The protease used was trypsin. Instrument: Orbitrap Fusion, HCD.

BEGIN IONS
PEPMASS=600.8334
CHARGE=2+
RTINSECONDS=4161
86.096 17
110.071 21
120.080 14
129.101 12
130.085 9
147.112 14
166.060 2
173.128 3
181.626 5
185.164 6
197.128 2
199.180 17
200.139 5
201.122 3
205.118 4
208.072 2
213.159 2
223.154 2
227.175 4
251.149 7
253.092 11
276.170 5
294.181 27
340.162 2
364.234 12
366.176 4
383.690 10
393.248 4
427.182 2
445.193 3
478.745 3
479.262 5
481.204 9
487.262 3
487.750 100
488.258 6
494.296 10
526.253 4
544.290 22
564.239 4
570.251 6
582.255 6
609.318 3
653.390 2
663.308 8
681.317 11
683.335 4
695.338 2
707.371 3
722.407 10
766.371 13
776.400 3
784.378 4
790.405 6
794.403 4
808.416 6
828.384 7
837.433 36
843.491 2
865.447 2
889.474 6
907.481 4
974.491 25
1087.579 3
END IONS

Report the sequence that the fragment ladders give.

The precursor, m/z 600.8334 with charge state 2+, has neutral mass 1199.652 Da.

y series | from C-terminus | start H2O + H+ (19.018):
y1 147.112: +128.094 = K
y2 294.181: +147.069 = F
y3 393.248: +99.067 = V
y4 494.296: +101.048 = T
y5 609.318: +115.022 = D
y6 722.407: +113.089 = L/I
y7 837.433: +115.026 = D
y8 974.491: +137.058 = H
y9 1087.579: +113.088 = L/I
Whole peptide (MH+) minus the last y ion: 113.08 = L/I

b ladder, starting at 1.007 for a proton, read from the N-terminus:
b2 227.175: +226.168 = maybe L/I + L/I
b3 364.234: +137.059 = H
b4 479.262: +115.028 = D
b6 707.371: +228.109 = a gap, perhaps D + L/I, or E + V, or M + P
b7 808.416: +101.045 = T
b8 907.481: +99.065 = V
Mass difference, last b ion to MH+ minus H2O: 275.17 = a gap, perhaps F + K

The match is the peptide ILHDLDTVFK. Its calculated mass is 1199.655 Da. Caveat: nothing in these steps tells L from I.

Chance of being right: 0.99
Peak annotations:
| m/z | ion |
|---|---|
| 86.096 | imm(L/I) |
| 110.071 | imm(H) |
| 120.080 | imm(F) |
| 129.101 | y1-H2O |
| 130.085 | y1-NH3 |
| 147.112 | y1 |
| 173.128 | TV-CO internal |
| 199.180 | a2 |
| 201.122 | TV internal |
| 223.154 | LH-CO internal |
| 227.175 | b2 |
| 251.149 | LH internal |
| 253.092 | HD internal |
| 276.170 | y2-H2O |
| 294.181 | y2 |
| 364.234 | b3 |
| 366.176 | LHD internal |
| 393.248 | y3 |
| 445.193 | DLDT internal |
| 478.745 | y8-H2O++ |
| 479.262 | b4 |
| 481.204 | HDLD internal |
| 487.750 | y8++ |
| 494.296 | y4 |
| 544.290 | y9++ |
| 609.318 | y5 |
| 707.371 | b6 |
| 722.407 | y6 |
| 790.405 | b7-H2O |
| 808.416 | b7 |
| 837.433 | y7 |
| 889.474 | b8-H2O |
| 907.481 | b8 |
| 974.491 | y8 |
| 1087.579 | y9 |